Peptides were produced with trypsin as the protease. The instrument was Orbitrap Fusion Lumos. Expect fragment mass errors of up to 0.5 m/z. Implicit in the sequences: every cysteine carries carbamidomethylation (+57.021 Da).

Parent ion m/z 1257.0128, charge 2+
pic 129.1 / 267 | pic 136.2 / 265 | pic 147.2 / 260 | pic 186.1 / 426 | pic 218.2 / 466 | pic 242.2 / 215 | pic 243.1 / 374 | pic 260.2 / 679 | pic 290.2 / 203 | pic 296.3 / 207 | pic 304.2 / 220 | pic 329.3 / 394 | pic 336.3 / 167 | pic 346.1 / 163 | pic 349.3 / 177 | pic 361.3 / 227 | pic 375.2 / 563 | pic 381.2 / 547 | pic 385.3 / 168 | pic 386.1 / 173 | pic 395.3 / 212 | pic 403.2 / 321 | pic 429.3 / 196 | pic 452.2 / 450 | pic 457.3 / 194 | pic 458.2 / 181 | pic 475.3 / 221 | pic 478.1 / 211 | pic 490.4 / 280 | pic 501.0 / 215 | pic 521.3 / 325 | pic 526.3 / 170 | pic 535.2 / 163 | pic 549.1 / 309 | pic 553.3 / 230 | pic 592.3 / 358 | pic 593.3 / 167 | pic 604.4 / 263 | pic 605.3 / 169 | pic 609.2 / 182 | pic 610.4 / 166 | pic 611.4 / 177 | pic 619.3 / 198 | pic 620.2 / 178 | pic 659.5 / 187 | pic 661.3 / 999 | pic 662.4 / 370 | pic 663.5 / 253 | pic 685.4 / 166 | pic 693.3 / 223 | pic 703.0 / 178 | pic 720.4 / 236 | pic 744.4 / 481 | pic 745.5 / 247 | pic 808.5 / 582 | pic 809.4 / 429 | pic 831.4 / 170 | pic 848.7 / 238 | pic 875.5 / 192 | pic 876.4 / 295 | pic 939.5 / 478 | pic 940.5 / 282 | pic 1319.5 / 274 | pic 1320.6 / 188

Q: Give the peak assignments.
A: 147.2 = y1; 260.2 = y2; 375.2 = y3; 490.4 = y4; 604.4 = y5; 661.3 = y6; 808.5 = y7; 939.5 = y8; 1319.5 = y11; 186.1 = b2; 243.1 = b3; 403.2 = b4; 129.1 = y1-H2O; 242.2 = y2-H2O; 386.1 = b4-NH3; 549.1 = b5-NH3; 619.3 = b6-H2O; 609.2 = a6; 136.2 = immonium Y; 662.4 = y6 13C; 940.5 = y8 13C; 1320.6 = y11 13C

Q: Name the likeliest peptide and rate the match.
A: GQGCYATGAGTGIGCYMM[Oxidation]GNDDLK
Reliability: good, 95%

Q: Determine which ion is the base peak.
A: The peak at m/z 661.3 comes from y6, that is, the last 6 residues (GNDDLK), charge 1+.